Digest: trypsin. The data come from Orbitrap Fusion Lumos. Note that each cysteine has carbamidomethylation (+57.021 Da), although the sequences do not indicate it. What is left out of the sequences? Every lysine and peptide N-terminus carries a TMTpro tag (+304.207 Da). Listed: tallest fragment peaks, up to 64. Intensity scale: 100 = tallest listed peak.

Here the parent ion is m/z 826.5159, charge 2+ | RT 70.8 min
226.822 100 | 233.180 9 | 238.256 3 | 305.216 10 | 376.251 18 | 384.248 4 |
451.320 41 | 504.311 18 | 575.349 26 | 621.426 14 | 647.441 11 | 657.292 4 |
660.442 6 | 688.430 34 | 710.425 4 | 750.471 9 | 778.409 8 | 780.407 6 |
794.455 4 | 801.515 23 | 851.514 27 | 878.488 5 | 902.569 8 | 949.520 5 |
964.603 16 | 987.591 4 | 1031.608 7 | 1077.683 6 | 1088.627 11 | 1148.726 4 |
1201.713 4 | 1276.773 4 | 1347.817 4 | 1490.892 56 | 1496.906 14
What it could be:
1. AQAIITEGLK (0.99)
Mods: only the fixed ones
Formula: C62[13C]14H132N14[15N]4O21
Calculated mass: 1651.0166 Da
Mass error: +0.4 ppm
Cleavages seen: 9 of 9
Neutral mass: 1651.017 Da
Peptide ends: one end was not made by the enzyme
Order not fixed by the main ion series: none
Fragment assignments:
451.320  y1
621.426  y3
750.471  y4
851.514  y5
964.603  y6
1077.683  y7
1148.726  y8
1276.773  y9
376.251  b1
504.311  b2
575.349  b3
688.430  b4
801.515  b5
902.569  b6
1031.608  b7
1088.627  b8
1201.713  b9
660.442  a4
305.216  tag ion